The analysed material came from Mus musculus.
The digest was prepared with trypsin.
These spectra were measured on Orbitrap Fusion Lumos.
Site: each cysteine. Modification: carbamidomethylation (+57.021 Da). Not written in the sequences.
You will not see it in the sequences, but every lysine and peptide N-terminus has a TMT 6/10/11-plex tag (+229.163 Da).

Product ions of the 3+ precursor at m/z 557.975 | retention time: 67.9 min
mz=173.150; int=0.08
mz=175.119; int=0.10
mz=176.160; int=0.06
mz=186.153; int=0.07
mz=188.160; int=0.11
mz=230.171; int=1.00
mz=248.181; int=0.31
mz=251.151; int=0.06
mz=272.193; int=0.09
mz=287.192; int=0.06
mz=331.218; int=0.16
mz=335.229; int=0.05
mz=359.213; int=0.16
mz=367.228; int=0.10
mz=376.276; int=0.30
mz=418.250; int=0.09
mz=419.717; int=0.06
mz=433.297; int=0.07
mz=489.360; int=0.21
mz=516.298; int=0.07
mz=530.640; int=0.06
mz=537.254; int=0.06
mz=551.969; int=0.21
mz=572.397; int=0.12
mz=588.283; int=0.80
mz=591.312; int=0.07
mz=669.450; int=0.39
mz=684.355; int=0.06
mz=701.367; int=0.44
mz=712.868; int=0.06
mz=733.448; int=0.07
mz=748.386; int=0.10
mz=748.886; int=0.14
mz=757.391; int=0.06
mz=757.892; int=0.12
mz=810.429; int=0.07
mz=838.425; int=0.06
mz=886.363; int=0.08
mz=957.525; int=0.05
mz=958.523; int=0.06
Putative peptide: GEGDLHTPM[Oxidation]LK
Certainty: probable
Mods: oxidation on M9; Theoretical neutral mass: 1670.9067 Da; Explained intensity: 63%; Backbone bonds with an ion: 7 of 10; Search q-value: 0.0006; From protein: Family with sequence similarity 171, member A1 (Fam171a1, A2ATK9); Position in protein: 406-416
Labelled peaks:
mz=173.150; int=0.08; assignment=?
mz=175.119; int=0.10; assignment=?
mz=176.160; int=0.06; assignment=?
mz=186.153; int=0.07; assignment=?
mz=188.160; int=0.11; assignment=?
mz=230.171; int=1.00; assignment=cleaved tag
mz=248.181; int=0.31; assignment=?
mz=251.151; int=0.06; assignment=?
mz=272.193; int=0.09; assignment=?
mz=287.192; int=0.06; assignment=b1
mz=331.218; int=0.16; assignment=?
mz=335.229; int=0.05; assignment=y4-64^2+
mz=359.213; int=0.16; assignment=?
mz=367.228; int=0.10; assignment=y4^2+
mz=376.276; int=0.30; assignment=y1
mz=418.250; int=0.09; assignment=?
mz=419.717; int=0.06; assignment=b6^2+
mz=433.297; int=0.07; assignment=?
mz=489.360; int=0.21; assignment=y2
mz=516.298; int=0.07; assignment=?
mz=530.640; int=0.06; assignment=?
mz=537.254; int=0.06; assignment=?
mz=551.969; int=0.21; assignment=precursor-18^3+
mz=572.397; int=0.12; assignment=y3-64
mz=588.283; int=0.80; assignment=b4
mz=591.312; int=0.07; assignment=?
mz=669.450; int=0.39; assignment=y4-64
mz=684.355; int=0.06; assignment=?
mz=701.367; int=0.44; assignment=b5
mz=712.868; int=0.06; assignment=?
mz=733.448; int=0.07; assignment=y4
mz=748.386; int=0.10; assignment=?
mz=748.886; int=0.14; assignment=?
mz=757.391; int=0.06; assignment=?
mz=757.892; int=0.12; assignment=?
mz=810.429; int=0.07; assignment=a6
mz=838.425; int=0.06; assignment=b6
mz=886.363; int=0.08; assignment=?
mz=957.525; int=0.05; assignment=?
mz=958.523; int=0.06; assignment=?